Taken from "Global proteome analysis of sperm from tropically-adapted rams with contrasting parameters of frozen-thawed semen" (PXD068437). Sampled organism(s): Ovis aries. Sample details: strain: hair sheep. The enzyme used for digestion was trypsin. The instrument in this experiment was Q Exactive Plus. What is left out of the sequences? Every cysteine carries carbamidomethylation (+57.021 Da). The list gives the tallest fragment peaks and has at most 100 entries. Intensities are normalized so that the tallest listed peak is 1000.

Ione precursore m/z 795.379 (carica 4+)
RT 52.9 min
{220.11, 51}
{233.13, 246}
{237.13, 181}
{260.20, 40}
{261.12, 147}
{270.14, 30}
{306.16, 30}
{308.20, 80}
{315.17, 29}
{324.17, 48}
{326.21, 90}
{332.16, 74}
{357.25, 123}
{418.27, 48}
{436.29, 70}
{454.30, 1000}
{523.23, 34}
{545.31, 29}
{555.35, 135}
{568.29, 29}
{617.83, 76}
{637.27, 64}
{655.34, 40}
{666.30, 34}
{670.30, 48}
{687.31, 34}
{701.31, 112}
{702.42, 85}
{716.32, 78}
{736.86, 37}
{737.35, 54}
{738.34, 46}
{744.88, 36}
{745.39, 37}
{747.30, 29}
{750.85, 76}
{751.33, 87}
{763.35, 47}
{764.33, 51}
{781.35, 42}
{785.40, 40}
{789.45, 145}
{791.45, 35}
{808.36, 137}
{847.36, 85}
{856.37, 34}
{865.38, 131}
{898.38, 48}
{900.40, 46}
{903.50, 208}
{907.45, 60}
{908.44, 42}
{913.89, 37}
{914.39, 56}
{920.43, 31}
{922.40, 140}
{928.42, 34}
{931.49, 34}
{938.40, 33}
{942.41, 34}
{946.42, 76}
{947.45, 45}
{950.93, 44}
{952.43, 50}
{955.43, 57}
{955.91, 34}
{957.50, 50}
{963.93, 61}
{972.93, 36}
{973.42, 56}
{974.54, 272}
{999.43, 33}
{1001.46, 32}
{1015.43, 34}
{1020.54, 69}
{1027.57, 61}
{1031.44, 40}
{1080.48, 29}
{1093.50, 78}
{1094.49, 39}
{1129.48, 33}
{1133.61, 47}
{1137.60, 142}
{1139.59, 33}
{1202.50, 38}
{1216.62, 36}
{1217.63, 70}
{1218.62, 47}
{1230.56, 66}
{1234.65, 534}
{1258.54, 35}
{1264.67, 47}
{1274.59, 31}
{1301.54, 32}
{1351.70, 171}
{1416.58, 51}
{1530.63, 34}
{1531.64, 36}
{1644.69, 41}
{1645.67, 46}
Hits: {"AKGTNEDMVFHGNVDNNTPYANSFTPPIK": "99%"}
Modified residues: none
Calculated mass: 3177.4826 Da
Explained intensity: 61%
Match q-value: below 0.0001
Protein match: EGF like repeats and discoidin domains 3 (EDIL3, A0AC11CAJ0)
Neutral mass: 3177.487 Da
Order not shown by the fragments: A1-D7, G12-N13, I28-K29
Assignments: internal PY-CO (233.13); y2 (260.20); internal PY (261.12); internal PPI (308.20); internal PYA (332.16); y3 (357.25); y4-H2O (436.29); y4 (454.30); y5 (555.35); y11++ (617.83); b13++ (701.31); y6 (702.42); b7 (716.32); b14++ (750.85); y7 (789.45); b15++ (808.36); b8 (847.36); b16-H2O++ (856.37); b16++ (865.38); y8 (903.50); b17-NH3++ (913.89); b17-NH3++ isotope (914.39); b17++ (922.40); b9-H2O (928.42); b9 (946.42); y9-NH3 (957.50); b18-H2O++ (963.93); b18++ (972.93); b18++ isotope (973.42); y9 (974.54); b10 (1093.50); y10 (1137.60); y11-NH3 (1217.63); b11 (1230.56); y11 (1234.65)
Apparently also in the isolation window: VHSMIICLTDGTLK [z=2] - b2 (237.13); b3 (324.17); y4 (418.27); b5 (568.29); y8 (907.45); y9 (1020.54); y11 (1264.67); y12 (1351.70)